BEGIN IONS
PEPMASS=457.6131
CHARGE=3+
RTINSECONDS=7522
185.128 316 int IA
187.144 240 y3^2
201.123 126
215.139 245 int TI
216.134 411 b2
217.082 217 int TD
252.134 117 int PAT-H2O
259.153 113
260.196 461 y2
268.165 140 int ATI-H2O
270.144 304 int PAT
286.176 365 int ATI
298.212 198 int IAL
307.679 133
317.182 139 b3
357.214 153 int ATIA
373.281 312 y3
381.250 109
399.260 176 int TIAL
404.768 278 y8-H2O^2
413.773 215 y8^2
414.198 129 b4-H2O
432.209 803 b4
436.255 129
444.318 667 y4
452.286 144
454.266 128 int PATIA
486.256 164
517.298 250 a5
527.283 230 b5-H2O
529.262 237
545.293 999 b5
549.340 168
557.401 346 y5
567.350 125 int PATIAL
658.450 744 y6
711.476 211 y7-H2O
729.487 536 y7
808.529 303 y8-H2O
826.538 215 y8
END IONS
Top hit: SKTDIPATIALLK, probability 99%
Modified residues: none
Precursor error: -0.4 ppm
Intensity explained: 88%

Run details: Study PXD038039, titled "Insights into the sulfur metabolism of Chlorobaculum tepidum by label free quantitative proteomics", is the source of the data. The origin of the sample is Chlorobaculum tepidum TLS. Sample details: material: whole cell lysate; time: 40 hours post incubation. Proteolysis: trypsin. Fragmentation mode: HCD.